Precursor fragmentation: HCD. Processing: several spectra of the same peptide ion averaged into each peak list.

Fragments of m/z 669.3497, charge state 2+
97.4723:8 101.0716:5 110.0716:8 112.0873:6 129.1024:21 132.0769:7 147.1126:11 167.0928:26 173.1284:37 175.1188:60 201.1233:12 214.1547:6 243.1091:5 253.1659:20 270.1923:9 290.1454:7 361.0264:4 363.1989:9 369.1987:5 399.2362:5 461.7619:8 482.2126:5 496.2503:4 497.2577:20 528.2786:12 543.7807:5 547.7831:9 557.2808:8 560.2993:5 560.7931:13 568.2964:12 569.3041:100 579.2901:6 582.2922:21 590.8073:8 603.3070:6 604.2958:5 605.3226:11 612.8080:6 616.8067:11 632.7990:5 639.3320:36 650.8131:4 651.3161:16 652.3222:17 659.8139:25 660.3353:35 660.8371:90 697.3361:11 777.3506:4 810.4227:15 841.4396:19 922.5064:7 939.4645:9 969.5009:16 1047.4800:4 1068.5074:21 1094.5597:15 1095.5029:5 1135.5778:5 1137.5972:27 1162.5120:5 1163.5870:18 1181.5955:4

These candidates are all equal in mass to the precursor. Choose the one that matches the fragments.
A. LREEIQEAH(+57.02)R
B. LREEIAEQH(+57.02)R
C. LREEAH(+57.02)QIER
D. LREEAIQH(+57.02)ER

The peptide is LREEIAEQH(+57.02)R (B). Matched b and y ions: 13 for A, 15 for B, 10 for C and 10 for D.

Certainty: high, 99%
Interpreted peaks: immonium Q at 101.0716, immonium H at 110.0716, immonium R-NH3 at 112.0873, y1 at 175.1188, b2-NH3 at 253.1659, b2 at 270.1923, y2 at 369.1987, b3 at 399.2362, y3 at 497.2577, b4 at 528.2786, b9++ at 582.2922, y9-NH3++ at 604.2958, y9++ at 612.8080, precursor-NH3++ at 660.8371, y5 at 697.3361, y6 at 810.4227, b7 at 841.4396, y7 at 939.4645, b8 at 969.5009, y8 at 1068.5074, a9 at 1135.5778, b9 at 1163.5870